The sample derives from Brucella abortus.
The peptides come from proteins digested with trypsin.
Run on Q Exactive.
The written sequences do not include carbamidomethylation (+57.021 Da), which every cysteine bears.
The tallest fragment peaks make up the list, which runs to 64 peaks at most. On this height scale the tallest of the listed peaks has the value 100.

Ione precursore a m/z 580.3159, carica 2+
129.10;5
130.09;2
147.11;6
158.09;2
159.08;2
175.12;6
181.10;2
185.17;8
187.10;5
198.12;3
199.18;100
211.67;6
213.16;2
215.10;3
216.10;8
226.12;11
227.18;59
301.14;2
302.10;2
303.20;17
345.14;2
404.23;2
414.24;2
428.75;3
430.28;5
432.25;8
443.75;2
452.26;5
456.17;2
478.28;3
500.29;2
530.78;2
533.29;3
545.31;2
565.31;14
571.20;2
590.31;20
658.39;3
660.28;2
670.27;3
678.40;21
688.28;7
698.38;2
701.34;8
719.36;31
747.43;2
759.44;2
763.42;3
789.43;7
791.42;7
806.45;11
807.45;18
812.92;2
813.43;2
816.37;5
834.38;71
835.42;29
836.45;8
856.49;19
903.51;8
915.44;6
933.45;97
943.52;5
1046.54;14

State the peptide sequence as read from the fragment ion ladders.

Precursor: m/z 580.3159; charge: 2+; neutral mass: 1158.617 Da.

y series, read from the C-terminus, starting from water plus a proton (19.018):
y1 147.11: +128.09 = K
y? 303.20: +156.09 = a gap that could be R, or G + V
y? 432.25: +129.05 = E
y? 533.29: +101.04 = T
y? 590.31: +57.02 = G
y? 719.36: +129.05 = E
y? 834.38: +115.02 = D
y? 933.45: +99.07 = V
y? 1046.54: +113.09 = L/I
What remains between the final y ion and the whole peptide (MH+)? 113.08 = L/I

The steps fix LLVDEGTE[156.09 Da]K, where a mass stands for residues that they leave open. Any L could be I.

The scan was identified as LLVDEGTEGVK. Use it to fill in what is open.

156.09 Da is GV, whose residues add up to 156.090.
The whole peptide comes to 1158.613 Da, against 1158.617 measured.

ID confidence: confident
Marked peaks:
y1-18	129.10
y1-17	130.09
y1	147.11
GT internal	159.08
LV-28 internal	185.17
a2	199.18
LV internal	213.16
VD internal	215.10
b2	227.18
DEG internal	302.10
y3	303.20
GTEG internal	345.14
y4-18	414.24
y4	432.25
y5	533.29
y6	590.31
y7-18	701.34
y7	719.36
y8-18	816.37
y8	834.38
y9-18	915.44
y9	933.45
y10	1046.54